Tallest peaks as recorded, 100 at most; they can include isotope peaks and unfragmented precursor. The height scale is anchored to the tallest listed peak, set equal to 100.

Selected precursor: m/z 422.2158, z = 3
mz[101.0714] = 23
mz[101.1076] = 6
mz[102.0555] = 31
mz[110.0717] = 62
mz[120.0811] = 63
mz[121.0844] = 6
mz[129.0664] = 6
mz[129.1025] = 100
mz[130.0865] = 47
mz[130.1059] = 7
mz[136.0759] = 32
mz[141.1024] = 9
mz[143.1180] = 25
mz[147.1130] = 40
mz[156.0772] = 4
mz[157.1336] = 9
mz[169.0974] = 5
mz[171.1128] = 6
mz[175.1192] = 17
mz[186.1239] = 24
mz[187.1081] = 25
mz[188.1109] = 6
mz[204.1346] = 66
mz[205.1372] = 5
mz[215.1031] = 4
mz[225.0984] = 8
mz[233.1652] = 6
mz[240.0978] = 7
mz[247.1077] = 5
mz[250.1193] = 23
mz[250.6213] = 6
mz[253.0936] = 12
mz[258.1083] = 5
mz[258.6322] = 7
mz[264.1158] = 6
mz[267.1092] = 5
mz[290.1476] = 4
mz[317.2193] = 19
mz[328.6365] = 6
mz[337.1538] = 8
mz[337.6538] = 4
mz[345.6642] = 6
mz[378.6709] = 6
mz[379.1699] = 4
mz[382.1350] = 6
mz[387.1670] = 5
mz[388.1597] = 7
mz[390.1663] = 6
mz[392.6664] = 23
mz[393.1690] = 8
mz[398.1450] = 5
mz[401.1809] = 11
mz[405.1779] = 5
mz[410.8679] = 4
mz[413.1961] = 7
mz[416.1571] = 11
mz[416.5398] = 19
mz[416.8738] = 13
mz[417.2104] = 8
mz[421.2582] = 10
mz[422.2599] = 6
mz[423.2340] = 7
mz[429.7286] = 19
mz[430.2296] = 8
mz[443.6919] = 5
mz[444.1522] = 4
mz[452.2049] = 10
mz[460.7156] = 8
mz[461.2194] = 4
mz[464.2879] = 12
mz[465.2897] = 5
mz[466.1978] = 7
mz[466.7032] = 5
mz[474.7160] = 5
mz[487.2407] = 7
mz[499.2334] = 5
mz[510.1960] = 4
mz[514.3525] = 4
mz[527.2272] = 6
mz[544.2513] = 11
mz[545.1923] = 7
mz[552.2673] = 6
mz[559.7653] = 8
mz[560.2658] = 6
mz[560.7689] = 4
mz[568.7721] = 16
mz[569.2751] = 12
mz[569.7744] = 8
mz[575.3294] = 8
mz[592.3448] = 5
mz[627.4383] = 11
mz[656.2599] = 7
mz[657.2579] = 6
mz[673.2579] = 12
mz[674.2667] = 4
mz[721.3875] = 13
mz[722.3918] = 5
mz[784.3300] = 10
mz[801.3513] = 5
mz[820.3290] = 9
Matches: {"KYDHEQFLGK": "99%"}
Elemental formula: C58H85N15O17; Cleavages seen: 9 of 9; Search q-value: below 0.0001; Residues the ladder does not order: none
Fragment assignments: y1 at 147.11, y2 at 204.13, y3 at 317.22, y4 at 464.29, y5 at 592.34, y6 at 721.39, y7(2+) at 429.73, y8(2+) at 487.24, y9(2+) at 568.77, b4 at 544.25, b5(2+) at 337.15, b6 at 801.35, b6(2+) at 401.18, b7(2+) at 474.72, b9(2+) at 559.77, y1-18 at 129.10, y1-17 at 130.09, y2-18 at 186.12, y2-17 at 187.11, b3-17 at 390.17, b4-17 at 527.23, b4-17(2+) at 264.12, b5-17 at 656.26, b5-17(2+) at 328.64, b6-17 at 784.33, b6-17(2+) at 392.67, b7-17(2+) at 466.20, a1 at 101.11, precursor-17(3+) at 416.54, LG-28 internal at 143.12, LG internal at 171.11, DH-28 internal at 225.10, EQ-18 internal at 240.10, DH internal at 253.09, EQ internal at 258.11, HE internal at 267.11, DHE internal at 382.14, EQF-18 internal at 387.17, EQF internal at 405.18, YDH internal at 416.16, DHEQ internal at 510.20, imm Q at 101.07, imm E at 102.06, imm H at 110.07, imm F at 120.08, imm Y at 136.08, imm F 13C at 121.08, y1-18 13C at 130.11, y2-17 13C at 188.11, y2 13C at 205.14, b5(2+) 13C at 337.65, b6-17(2+) 13C at 393.17, precursor-17(3+) 13C at 416.87, precursor-17(3+) 13C2 at 417.21, y7(2+) 13C at 430.23, y4 13C at 465.29, b7-17(2+) 13C at 466.70, b9(2+) 13C at 560.27, b9(2+) 13C2 at 560.77, y9(2+) 13C at 569.28, y9(2+) 13C2 at 569.77, y6 13C at 722.39

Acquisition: The sample was digested using trypsin. Frag. method: HCD.